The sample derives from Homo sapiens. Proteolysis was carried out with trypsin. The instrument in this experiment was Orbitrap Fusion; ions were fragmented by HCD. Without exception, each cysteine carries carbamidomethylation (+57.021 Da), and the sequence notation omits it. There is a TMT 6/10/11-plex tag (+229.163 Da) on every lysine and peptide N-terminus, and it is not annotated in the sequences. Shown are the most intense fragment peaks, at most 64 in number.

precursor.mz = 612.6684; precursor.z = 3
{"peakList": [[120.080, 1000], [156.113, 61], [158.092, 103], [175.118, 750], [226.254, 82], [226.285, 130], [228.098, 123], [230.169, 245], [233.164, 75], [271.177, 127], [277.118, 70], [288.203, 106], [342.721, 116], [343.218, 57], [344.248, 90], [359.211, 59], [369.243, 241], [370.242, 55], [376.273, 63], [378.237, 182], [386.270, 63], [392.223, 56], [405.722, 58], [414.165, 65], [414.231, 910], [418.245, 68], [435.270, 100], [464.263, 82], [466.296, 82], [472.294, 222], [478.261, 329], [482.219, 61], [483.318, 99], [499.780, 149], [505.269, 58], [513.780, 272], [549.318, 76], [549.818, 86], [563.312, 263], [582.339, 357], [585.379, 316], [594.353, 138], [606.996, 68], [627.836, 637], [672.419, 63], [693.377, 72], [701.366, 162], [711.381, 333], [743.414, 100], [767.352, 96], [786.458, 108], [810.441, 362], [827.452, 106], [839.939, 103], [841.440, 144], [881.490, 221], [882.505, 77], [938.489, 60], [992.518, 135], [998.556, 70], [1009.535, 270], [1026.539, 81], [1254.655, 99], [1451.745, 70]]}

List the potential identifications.
- RPQTDQAVEFFIR: 0.99

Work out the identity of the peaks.
- imm F, 120.08
- y1-NH3, 158.09
- y1, 175.12
- intact tag, 230.17
- b2-H2O++, 233.16
- y2-NH3, 271.18
- int(EF), 277.12
- y2, 288.20
- b1, 386.27
- y6++, 405.72
- b5++, 414.23
- y3-NH3, 418.25
- y3, 435.27
- b2-NH3, 466.30
- b6++, 478.26
- b2, 483.32
- y8++, 505.27
- b7++, 513.78
- b8++, 563.31
- y4, 582.34
- b3-NH3, 594.35
- parent-NH3+++, 607.00
- b9++, 627.84
- y5-H2O, 693.38
- b10++, 701.37
- y5, 711.38
- y6, 810.44
- b5, 827.45
- y7, 881.49
- b6-NH3, 938.49
- y8-NH3, 992.52
- a7, 998.56
- y8, 1009.54
- b7, 1026.54
- b9, 1254.66

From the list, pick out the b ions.
b1, b2, b5, b6, b7, b8, b9 and b10.

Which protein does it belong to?
Stromal membrane-associated protein 1 (SMAP1, Q8IYB5), residues 108 to 120.

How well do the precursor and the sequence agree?
Since the calculated m/z is 612.6704, the error works out to -3.2 ppm.